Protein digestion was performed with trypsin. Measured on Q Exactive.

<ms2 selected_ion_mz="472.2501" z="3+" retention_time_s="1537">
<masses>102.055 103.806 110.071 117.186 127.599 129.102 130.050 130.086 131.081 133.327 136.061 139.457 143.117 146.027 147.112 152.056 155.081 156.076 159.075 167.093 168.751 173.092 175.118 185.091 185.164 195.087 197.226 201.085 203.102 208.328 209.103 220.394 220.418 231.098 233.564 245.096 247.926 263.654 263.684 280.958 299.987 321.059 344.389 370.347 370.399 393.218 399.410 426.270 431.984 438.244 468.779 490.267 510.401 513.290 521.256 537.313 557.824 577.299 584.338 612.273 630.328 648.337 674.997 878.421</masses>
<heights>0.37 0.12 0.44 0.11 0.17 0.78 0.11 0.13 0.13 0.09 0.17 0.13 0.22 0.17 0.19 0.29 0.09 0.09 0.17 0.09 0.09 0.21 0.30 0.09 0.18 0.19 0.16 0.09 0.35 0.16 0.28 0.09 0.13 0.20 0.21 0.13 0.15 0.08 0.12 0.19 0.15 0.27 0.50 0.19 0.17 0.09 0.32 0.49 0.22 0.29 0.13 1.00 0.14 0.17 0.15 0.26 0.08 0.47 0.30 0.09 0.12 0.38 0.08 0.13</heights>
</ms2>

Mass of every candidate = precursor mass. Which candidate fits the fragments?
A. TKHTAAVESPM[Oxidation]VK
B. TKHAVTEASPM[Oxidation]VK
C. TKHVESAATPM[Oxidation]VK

(B)

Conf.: almost certain
Fragment assignments: y1 (147.112) | y3 (393.218) | y4 (490.267) | y5 (577.299) | y6 (648.337) | y8 (878.421) | b4 (438.244) | b5 (537.313) | y1-H2O (129.102) | y1-NH3 (130.086) | y4-CH4SO (426.270) | y6-CH4SO (584.338) | y6-H2O (630.328) | E immonium (102.055) | H immonium (110.071)